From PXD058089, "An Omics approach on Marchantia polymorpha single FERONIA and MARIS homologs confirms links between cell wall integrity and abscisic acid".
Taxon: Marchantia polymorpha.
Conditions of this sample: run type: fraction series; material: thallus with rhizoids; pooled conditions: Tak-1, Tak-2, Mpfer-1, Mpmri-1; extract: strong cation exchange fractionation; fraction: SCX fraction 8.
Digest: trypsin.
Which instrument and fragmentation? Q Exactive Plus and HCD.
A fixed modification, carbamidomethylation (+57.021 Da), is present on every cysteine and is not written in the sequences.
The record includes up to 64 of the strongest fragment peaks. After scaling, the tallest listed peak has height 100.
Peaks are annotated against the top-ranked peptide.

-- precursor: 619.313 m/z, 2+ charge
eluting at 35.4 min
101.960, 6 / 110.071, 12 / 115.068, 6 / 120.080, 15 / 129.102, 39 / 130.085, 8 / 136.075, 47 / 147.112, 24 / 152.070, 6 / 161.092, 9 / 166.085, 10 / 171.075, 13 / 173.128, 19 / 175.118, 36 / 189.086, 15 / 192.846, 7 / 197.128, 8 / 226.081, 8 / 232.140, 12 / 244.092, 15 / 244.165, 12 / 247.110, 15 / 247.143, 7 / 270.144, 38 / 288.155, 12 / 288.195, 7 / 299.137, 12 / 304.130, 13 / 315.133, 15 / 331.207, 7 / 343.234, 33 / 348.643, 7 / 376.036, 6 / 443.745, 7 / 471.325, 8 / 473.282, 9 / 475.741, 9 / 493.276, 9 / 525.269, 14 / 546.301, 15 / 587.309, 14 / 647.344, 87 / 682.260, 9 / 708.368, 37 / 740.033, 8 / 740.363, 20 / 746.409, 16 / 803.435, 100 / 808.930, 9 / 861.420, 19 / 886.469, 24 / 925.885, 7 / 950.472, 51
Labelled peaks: 175.118 y1 +R | 232.140 y2 +G | 331.207 y3 +V | 546.301 y5 +SQ | 647.344 y6 +T | 746.409 y7 +V | 803.435 y8 +G | 950.472 y9 +M(+15.99) | 475.741 y9^2 | 525.269 y10^2 +V | 189.086 b2 +ST | 288.155 b3 +V | 886.469 y9-CH4SO | 493.276 y10-CH4SO^2 | 171.075 b2-H2O | 270.144 b3-H2O | 161.092 a2 | 587.309 parent-CH4SO^2 | 247.110 internal-VM(+15.99) | 304.130 internal-VM(+15.99)G
Peptide matches:
  STVM(+15.99)GVTSQVGR, confident
Share of listed intensity explained: 52% | Bonds covered: 9 of 11 | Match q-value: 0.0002 | Precursor neutral mass: 1236.611 Da